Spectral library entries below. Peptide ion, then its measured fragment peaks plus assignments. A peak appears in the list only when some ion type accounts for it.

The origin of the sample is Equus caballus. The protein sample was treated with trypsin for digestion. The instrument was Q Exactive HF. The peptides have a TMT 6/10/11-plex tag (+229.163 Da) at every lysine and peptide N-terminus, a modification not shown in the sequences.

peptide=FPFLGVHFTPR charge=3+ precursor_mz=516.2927
* (110.072, 100) <imm(H)>
* (120.081, 14) <imm(F)>
* (158.092, 5) <y1-NH3>
* (175.119, 24) <y1>
* (217.134, 9) <int(PF-CO)>
* (230.170, 31) <tag ion>
* (237.134, 4) <int(VH)>
* (245.128, 6) <int(PF)>
* (255.145, 19) <y2-NH3>
* (257.140, 11) <int(HF-CO)>
* (272.171, 13) <y2>
* (285.134, 15) <int(HF)>
* (294.156, 5) <int(GVH)>
* (329.177, 24) <y5(2+)>
* (349.244, 11) <a1>
* (356.192, 4) <y3-NH3>
* (373.219, 14) <y3>
* (377.238, 71) <b1>
* (386.181, 4) <int(HFT)>
* (474.292, 10) <b2>
* (502.277, 9) <y4-H2O>
* (520.288, 47) <y4>
* (593.366, 16) <a3>
* (621.360, 46) <b3>
* (657.347, 32) <y5>
* (706.448, 4) <a4>
* (734.443, 14) <b4>
* (791.466, 40) <b5>
* (813.436, 15) <y7>
* (862.539, 9) <a6>
* (890.536, 9) <b6>
* (926.517, 5) <y8>
Chance of being right: 0.99

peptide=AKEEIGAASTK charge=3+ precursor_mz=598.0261
* (230.170, 100) <tag ion>
* (273.212, 7) <a1>
* (301.207, 10) <b1>
* (329.736, 8) <b2(2+)>
* (376.275, 45) <y1>
* (394.257, 29) <b3(2+)>
* (458.778, 93) <b4(2+)>
* (477.323, 25) <y2>
* (515.321, 23) <b5(2+)>
* (543.831, 50) <b6(2+)>
* (564.355, 46) <y3>
* (579.350, 36) <b7(2+)>
* (592.027, 12) <precursor-H2O(3+)>
* (614.868, 32) <b8(2+)>
* (635.392, 33) <y4>
* (658.384, 12) <b9(2+)>
* (699.904, 6) <b10-H2O(2+)>
* (706.430, 16) <y5>
* (746.441, 6) <y10(2+)>
* (763.450, 53) <y6>
* (787.508, 8) <b3>
* (876.534, 18) <y7>
* (916.550, 14) <b4>
* (1005.575, 6) <y8>
* (1086.654, 7) <b6>
* (1134.622, 7) <y9>
* (1157.693, 8) <b7>
Chance of being right: 0.99

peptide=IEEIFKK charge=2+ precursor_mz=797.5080
* (230.170, 100) <tag ion>
* (315.259, 20) <a1>
* (343.254, 21) <b1>
* (376.275, 18) <y1>
* (444.301, 5) <a2>
* (472.296, 20) <b2>
* (497.346, 6) <y4(2+)>
* (561.868, 5) <y5(2+)>
* (573.344, 7) <a3>
* (601.338, 28) <b3>
* (609.878, 5) <b6(2+)>
* (626.388, 6) <y6(2+)>
* (686.427, 5) <a4>
* (714.422, 15) <b4>
* (733.532, 13) <y2>
* (788.508, 8) <precursor-H2O(2+)>
* (861.492, 11) <b5>
* (880.600, 21) <y3>
* (993.685, 15) <y4>
* (1122.727, 14) <y5>
* (1190.760, 3) <a6>
* (1218.752, 11) <b6>
* (1251.769, 27) <y6>
Chance of being right: 0.99

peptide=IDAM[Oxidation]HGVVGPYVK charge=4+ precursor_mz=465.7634
* (110.072, 79) <imm(H)>
* (136.076, 12) <imm(Y)>
* (155.081, 3) <int(GP)>
* (195.088, 4) <int(HG)>
* (230.170, 40) <tag ion>
* (315.259, 2) <a1>
* (343.254, 3) <b1>
* (359.249, 2) <y1-NH3>
* (376.275, 100) <y1>
* (407.209, 24) <b5(2+)>
* (426.715, 2) <b6-H2O(2+)>
* (435.720, 83) <b6(2+)>
* (458.280, 7) <b2>
* (475.344, 41) <y2>
* (485.254, 26) <b7(2+)>
* (529.318, 7) <b3>
* (534.788, 7) <b8(2+)>
* (563.299, 12) <b9(2+)>
* (612.355, 7) <b4-CH4SO>
* (638.407, 10) <y3>
* (676.353, 17) <b4>
Chance of being right: 0.99

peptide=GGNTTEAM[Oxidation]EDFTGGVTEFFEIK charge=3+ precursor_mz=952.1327
* (120.081, 53) <imm(F)>
* (216.098, 8) <int(NT)>
* (219.080, 8) <int(AM[Oxidation])>
* (230.170, 64) <tag ion>
* (249.122, 12) <int(FT)>
* (348.122, 7) <int(EAM[Oxidation])>
* (376.275, 100) <y1>
* (392.114, 17) <int(M[Oxidation]ED)>
* (489.359, 55) <y2>
* (559.304, 16) <b4>
* (618.399, 41) <y3>
* (660.351, 24) <b5>
* (761.399, 11) <a6>
* (765.470, 41) <y4>
* (789.393, 60) <b6>
* (860.430, 48) <b7>
* (912.539, 29) <y5>
* (943.467, 10) <b8-CH4SO>
* (1007.466, 15) <b8>
* (1041.582, 12) <y6>
* (1136.509, 8) <b9>
* (1142.630, 27) <y7>
* (1187.536, 18) <b10-CH4SO>
* (1251.536, 18) <b10>
* (1355.740, 9) <y10>
* (1356.746, 10) <y10 13C>
Chance of being right: 0.99

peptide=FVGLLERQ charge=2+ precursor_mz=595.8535
* (112.087, 9) <imm(R-NH3)>
* (120.081, 21) <imm(F)>
* (147.076, 13) <y1>
* (230.170, 100) <tag ion>
* (286.151, 21) <y2-NH3>
* (303.177, 18) <y2>
* (349.243, 14) <a1>
* (377.238, 26) <b1>
* (476.307, 10) <b2>
* (522.824, 13) <b7(2+)>
* (587.350, 7) <precursor-NH3(2+)>
* (618.417, 11) <a4>
* (646.412, 46) <b4>
* (715.409, 12) <y6>
* (759.496, 20) <b5>
* (814.478, 14) <y7>
* (888.540, 13) <b6>
Chance of being right: 0.99